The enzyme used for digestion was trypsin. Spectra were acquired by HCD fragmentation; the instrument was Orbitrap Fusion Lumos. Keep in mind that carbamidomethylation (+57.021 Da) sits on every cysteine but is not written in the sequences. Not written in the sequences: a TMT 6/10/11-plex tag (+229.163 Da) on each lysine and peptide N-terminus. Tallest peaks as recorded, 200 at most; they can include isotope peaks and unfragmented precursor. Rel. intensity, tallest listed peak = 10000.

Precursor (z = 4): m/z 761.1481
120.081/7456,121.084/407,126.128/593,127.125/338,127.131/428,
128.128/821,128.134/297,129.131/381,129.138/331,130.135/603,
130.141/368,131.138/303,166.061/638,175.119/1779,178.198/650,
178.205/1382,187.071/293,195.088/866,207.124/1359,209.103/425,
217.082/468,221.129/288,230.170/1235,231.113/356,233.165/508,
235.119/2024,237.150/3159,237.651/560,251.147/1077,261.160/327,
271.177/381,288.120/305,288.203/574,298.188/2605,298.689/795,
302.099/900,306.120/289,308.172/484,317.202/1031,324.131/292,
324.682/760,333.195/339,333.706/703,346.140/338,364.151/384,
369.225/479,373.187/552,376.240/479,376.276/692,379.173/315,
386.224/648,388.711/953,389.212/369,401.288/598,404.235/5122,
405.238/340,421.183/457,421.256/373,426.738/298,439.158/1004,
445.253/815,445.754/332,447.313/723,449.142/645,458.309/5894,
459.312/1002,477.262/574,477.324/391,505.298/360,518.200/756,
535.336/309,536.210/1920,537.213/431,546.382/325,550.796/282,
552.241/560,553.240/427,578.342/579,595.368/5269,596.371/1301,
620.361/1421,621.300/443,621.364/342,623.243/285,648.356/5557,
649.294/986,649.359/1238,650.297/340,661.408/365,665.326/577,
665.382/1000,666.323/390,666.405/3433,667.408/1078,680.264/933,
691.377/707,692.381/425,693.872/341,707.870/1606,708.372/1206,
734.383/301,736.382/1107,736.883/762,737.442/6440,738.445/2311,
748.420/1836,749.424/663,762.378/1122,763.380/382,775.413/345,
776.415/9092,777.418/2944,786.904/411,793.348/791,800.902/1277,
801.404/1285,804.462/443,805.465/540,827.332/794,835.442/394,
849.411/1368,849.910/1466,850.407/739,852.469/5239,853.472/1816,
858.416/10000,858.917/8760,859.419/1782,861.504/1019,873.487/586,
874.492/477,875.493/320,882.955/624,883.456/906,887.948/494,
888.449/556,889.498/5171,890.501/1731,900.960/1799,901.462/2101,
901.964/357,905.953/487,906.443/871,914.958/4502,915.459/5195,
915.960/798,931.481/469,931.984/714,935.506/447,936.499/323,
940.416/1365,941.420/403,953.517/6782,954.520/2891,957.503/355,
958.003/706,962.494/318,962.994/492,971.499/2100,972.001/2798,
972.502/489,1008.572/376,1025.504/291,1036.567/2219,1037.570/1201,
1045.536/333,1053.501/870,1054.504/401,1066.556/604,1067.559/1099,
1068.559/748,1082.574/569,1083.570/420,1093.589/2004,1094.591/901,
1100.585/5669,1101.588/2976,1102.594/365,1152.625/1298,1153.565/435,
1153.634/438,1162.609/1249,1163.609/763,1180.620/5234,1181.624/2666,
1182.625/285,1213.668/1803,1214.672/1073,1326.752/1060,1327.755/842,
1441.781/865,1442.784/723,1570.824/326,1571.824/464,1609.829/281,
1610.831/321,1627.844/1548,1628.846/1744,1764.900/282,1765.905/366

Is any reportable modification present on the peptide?
No, there is none to report.

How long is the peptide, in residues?
Its length is 26 residues.

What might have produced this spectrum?
SSPFQLFGSPHGEDLLFTDAAHGLLR 99%

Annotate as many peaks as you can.
120.08 = imm. F | 121.08 = imm. F isotope | 126.13 = reporter ion | 127.13 = reporter ion | 127.13 = reporter ion | 128.13 = reporter ion | 128.13 = reporter ion | 129.13 = reporter ion | 129.14 = reporter ion | 130.14 = reporter ion | 130.14 = reporter ion | 131.14 = reporter ion | 175.12 = y1+ | 187.07 = int(GE) | 195.09 = int(HG) | 207.12 = int(PH-CO) | 209.10 = int(AH) | 217.08 = int(TD) | 230.17 = whole tag | 233.17 = int(LF-CO) | 235.12 = int(PH) | 261.16 = int(LF) | 271.18 = y2-NH3+ | 288.12 = int(TDA) | 288.20 = y2+ | 298.19 = y5++ | 298.69 = y5++ isotope | 302.10 = int(GED) | 306.12 = int(HGE-H2O) | 308.17 = int(HGL) | 317.20 = b1+ | 324.13 = int(HGE) | 333.71 = y6++ | 346.14 = int(FTD-H2O) | 364.15 = int(FTD) | 369.23 = y7++ | 373.19 = int(PFQ) | 376.24 = a2+ | 379.17 = int(GSPH) | 386.22 = b2-H2O+ | 401.29 = y3+ | 404.24 = b2+ | 405.24 = b2+ isotope | 421.18 = int(PHGE) | 421.26 = int(HGLL) | 426.74 = y8++ | 439.16 = int(HGED) | 458.31 = y4+ | 459.31 = y4+ isotope | 477.26 = y9++ | 536.21 = int(PHGED) | 537.21 = int(PHGED) isotope | 550.80 = y10++ | 578.34 = y5-NH3+ | 595.37 = y5+ | 596.37 = y5+ isotope | 620.36 = a4+ | 621.36 = a4+ isotope | 648.36 = b4+ | 649.29 = int(PHGEDL) | 649.36 = b4+ isotope | 650.30 = int(PHGEDL) isotope | 666.41 = y6+ | 667.41 = y6+ isotope | 707.87 = b11++ | 708.37 = b11++ isotope | 736.38 = b12++ | 736.88 = b12++ isotope | 737.44 = y7+ | 738.45 = y7+ isotope | 748.42 = a5+ | 749.42 = a5+ isotope | 776.42 = b5+ | 777.42 = b5+ isotope | 800.90 = b13++ | 801.40 = b13++ isotope | 835.44 = y8-NH3+ | 849.41 = b14-H2O++ | 849.91 = b14-H2O++ isotope | 850.41 = b14-H2O++ 2nd isotope | 852.47 = y8+ | 853.47 = y8+ isotope | 858.42 = b14++ | 858.92 = b14++ isotope | 859.42 = b14++ 2nd isotope | 861.50 = a6+ | 882.96 = y16++ | 883.46 = y16++ isotope | 889.50 = b6+ | 890.50 = b6+ isotope | 905.95 = b15-H2O++ | 906.44 = b15-NH3++ | 914.96 = b15++ | 915.46 = b15++ isotope | 915.96 = b15++ 2nd isotope | 931.48 = y17++ | 931.98 = y17++ isotope | 935.51 = y9-H2O+ | 953.52 = y9+ | 954.52 = y9+ isotope | 962.49 = b16-H2O++ | 962.99 = b16-NH3++ | 971.50 = b16++ | 972.00 = b16++ isotope | 972.50 = b16++ 2nd isotope | 1008.57 = a7+ | 1036.57 = b7+ | 1037.57 = b7+ isotope | 1082.57 = y10-H2O+ | 1083.57 = y10-H2O+ isotope | 1093.59 = b8+ | 1094.59 = b8+ isotope | 1100.59 = y10+ | 1101.59 = y10+ isotope | 1102.59 = y10+ 2nd isotope | 1152.63 = a9+ | 1153.63 = a9+ isotope | 1162.61 = b9-H2O+ | 1163.61 = b9-H2O+ isotope | 1180.62 = b9+ | 1181.62 = b9+ isotope | 1182.63 = b9+ 2nd isotope | 1213.67 = y11+ | 1214.67 = y11+ isotope | 1326.75 = y12+ | 1327.76 = y12+ isotope | 1441.78 = y13+ | 1442.78 = y13+ isotope | 1570.82 = y14+ | 1571.82 = y14+ isotope | 1609.83 = y15-H2O+ | 1610.83 = y15-NH3+ | 1627.84 = y15+ | 1628.85 = y15+ isotope | 1764.90 = y16+ | 1765.91 = y16+ isotope
Probably mixed in: QFWIFDVQNPDDVAK (3+), giving 376.28 = y1+ | 447.31 = y2+ | 505.30 = b2+ | 546.38 = y3+ | 661.41 = y4+ | 691.38 = b3+ | 804.46 = b4+ | 873.49 = y6+ | 1066.56 = b6+